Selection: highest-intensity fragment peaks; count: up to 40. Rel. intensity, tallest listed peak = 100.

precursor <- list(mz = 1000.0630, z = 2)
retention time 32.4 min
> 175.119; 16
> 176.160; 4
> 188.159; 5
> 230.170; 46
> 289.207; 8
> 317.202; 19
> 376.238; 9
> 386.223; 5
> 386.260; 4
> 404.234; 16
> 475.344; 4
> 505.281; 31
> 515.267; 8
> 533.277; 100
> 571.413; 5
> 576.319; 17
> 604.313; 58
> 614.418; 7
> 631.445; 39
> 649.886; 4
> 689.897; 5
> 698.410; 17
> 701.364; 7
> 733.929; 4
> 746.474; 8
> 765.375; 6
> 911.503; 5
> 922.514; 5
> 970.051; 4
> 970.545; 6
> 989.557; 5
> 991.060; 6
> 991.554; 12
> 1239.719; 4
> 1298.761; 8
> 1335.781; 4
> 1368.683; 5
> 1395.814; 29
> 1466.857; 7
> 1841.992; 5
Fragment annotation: 533.277 [b3], 604.313 [b4], 230.170 [whole tag], 631.445 [y3], 505.281 [a3], 1395.814 [y10], 317.202 [b1], 576.319 [a4], 698.410 [y10(2+)], 404.234 [b2], 175.119 [y1], 991.554 [precursor-17(2+)], 376.238 [a2], 289.207 [a1], 515.267 [b3-18], 746.474 [y4], 1298.761 [y9], 1466.857 [y11], 701.364 [b5], 614.418 [y3-17], 991.060 [precursor-18(2+)], 1368.683 [b11], 989.557 [y6], 911.503 [b7], 689.897 [y10-17(2+)], 386.223 [b2-18], 649.886 [y9(2+)], 733.929 [y11(2+)]
Assignment: (+229.16)-SSEAPPLVNEDVK(+229.16)R (99%)
Bonds covered: 10 of 13
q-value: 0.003
Organism: Mus musculus
Observed mass: 1998.111 Da
Termini: one end was not made by the enzyme
Order not fixed by the main ion series: P6-L7, N9-E10, V12-K13

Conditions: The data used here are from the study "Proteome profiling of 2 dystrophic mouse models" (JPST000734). The origin of the sample is Mus musculus. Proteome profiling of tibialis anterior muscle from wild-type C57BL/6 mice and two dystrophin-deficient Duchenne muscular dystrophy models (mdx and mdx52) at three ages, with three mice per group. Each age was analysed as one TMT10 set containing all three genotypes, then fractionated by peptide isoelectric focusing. The sample: strain: C57BL/6 background; material: tibialis anterior muscle; health: mixed: healthy and Duchenne muscular dystrophy models; multiplexed genotypes: wild type, mdx, mdx52 (3 mice each); fraction: IEF fraction 59. Digested with trypsin. Spectra were recorded on Q Exactive using HCD fragmentation.